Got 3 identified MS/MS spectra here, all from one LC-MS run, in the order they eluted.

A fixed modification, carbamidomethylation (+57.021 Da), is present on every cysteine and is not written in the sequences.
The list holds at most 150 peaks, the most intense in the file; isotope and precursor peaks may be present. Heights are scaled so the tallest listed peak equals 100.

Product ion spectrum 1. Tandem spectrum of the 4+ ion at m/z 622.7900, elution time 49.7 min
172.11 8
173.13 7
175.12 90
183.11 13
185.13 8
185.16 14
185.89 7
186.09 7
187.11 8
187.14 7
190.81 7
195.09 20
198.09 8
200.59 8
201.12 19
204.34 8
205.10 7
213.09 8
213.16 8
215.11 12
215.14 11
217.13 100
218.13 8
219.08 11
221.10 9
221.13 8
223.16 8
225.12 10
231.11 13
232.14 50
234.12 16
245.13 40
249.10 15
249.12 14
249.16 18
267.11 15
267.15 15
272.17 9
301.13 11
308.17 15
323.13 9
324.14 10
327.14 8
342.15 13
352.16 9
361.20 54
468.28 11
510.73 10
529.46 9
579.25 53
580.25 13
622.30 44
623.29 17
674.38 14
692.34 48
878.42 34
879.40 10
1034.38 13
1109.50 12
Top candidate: PFFGYNFGHYLEHWLSMEGR with an M+1 precursor (confidence 90%)
Chemical formula: C119H155N29O29S | Source protein: Phosphoenolpyruvate carboxykinase [GTP], mitochondrial (PCK2, Q16822) | Organism: Homo sapiens
Annotation:
173.13: int LS-CO
175.12: y1
183.11: int LS-H2O
195.09: int GH
201.12: int LS
205.10: int FG
215.11: y2-NH3
217.13: a2
218.13: a2 isotope
219.08: int SM
232.14: y2
245.13: b2
249.10: int EH-H2O
267.11: int EH
301.13: int HY
342.15: int FGH
352.16: int FFG
579.25: y5
580.25: y5 isotope
692.34: y6
878.42: y7

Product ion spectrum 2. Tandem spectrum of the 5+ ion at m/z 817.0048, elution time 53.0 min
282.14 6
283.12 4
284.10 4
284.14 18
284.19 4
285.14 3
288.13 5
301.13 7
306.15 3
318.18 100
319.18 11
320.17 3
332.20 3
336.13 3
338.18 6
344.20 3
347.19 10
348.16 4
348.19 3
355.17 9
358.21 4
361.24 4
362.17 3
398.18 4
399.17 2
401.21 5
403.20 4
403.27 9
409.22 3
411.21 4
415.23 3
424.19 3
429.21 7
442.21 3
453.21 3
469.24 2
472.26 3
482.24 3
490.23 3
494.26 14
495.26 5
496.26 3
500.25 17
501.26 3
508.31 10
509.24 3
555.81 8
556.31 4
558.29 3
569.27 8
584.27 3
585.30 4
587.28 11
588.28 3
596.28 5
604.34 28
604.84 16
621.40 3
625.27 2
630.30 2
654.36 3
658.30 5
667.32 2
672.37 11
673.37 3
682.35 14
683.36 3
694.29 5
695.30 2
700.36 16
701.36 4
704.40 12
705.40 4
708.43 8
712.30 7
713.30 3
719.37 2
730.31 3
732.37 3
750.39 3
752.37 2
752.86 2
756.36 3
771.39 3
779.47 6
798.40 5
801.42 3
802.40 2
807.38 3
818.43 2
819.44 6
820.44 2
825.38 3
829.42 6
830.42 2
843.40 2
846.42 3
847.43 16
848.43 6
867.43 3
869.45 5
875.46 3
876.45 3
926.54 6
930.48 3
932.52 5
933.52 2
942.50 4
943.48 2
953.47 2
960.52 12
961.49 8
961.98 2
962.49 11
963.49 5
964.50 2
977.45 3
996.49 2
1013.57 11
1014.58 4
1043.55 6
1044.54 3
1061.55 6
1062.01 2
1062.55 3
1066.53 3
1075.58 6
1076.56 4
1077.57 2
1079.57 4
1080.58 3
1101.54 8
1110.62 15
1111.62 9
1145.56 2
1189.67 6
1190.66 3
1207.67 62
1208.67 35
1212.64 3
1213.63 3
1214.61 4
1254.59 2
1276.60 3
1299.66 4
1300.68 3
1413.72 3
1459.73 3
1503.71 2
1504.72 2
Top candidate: NWPWASGGSSILAEFGTLHLEFMHLSHLSGNPIFAEK (confidence 90%)
Chemical formula: C189H274N48O52S | Precursor error: -2.8 ppm | Source protein: Mannosyl-oligosaccharide 1,2-alpha-mannosidase IA (MAN1A1, P33908) | Organism: Homo sapiens
Annotation:
283.12: b2-H2O
284.10: b2-NH3
301.13: b2
347.19: y3
348.19: y3 isotope
398.18: b3
401.21: y7-NH3++
494.26: y4
495.26: y4 isotope
496.26: y4 2nd isotope
704.40: y6
705.40: y6 isotope
801.42: y7-NH3
875.46: y8
962.49: y9
963.49: y9 isotope
964.50: y9 2nd isotope
1075.58: y10
1212.64: y11
1213.63: y11 isotope
1299.66: y12
1503.71: b27++

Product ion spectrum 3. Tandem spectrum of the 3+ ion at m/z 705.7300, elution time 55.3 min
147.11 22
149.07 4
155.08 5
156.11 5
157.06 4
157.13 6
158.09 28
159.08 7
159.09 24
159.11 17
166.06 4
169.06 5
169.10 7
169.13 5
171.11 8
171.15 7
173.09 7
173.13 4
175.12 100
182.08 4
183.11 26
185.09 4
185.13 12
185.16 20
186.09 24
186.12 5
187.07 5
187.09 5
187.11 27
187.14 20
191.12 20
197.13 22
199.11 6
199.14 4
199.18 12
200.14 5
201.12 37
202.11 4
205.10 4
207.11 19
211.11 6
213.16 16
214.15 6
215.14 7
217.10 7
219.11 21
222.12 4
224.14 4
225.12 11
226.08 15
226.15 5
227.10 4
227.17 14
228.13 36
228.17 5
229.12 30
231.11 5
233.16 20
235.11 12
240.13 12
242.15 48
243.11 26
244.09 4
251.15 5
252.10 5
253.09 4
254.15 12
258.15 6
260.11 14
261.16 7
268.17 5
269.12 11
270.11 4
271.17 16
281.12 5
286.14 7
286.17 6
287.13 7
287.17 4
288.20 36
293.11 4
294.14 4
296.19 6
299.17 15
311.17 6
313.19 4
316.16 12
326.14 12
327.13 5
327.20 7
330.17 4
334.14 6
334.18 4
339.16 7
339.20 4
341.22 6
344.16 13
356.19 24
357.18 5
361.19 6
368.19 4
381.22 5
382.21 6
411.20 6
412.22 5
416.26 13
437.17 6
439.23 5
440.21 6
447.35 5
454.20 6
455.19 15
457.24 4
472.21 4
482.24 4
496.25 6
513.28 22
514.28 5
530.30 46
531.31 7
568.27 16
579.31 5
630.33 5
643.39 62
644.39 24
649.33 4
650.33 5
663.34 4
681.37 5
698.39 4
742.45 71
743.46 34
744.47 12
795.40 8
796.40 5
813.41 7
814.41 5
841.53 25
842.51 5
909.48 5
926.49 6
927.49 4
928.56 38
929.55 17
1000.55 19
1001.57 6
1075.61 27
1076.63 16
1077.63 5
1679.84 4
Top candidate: LDIQGTGQLLFSVVINQLR with an M+1 precursor (confidence 85%)
Chemical formula: C95H160N26O28 | Source protein: Polymeric immunoglobulin receptor (PIGR, P01833) | Organism: Homo sapiens
Annotation:
158.09: y1-NH3
175.12: y1
201.12: a2
211.11: b2-H2O
229.12: b2
268.17: int SVV-H2O
269.12: int QGT-H2O
271.17: y2-NH3
286.17: int SVV
287.13: int QGT
288.20: y2
299.17: int IQG
316.16: int FSV-H2O
327.20: int VIN
334.18: int FSV
344.16: int QGTG
356.19: int INQ
357.18: int DIQ
416.26: y3
513.28: y4-NH3
514.28: y4-NH3 isotope
530.30: y4
531.31: y4 isotope
643.39: y5
644.39: y5 isotope
742.45: y6
743.46: y6 isotope
795.40: b8-H2O
796.40: b8-H2O isotope
813.41: b8
814.41: b8 isotope
841.53: y7
926.49: b9
927.49: b9 isotope
928.56: y8
929.55: y8 isotope
1075.61: y9

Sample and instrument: Derived from Homo sapiens. Sample details: material: urinary exosomes. Proteins were subjected to digestion with trypsin. Fragment ions were generated by HCD.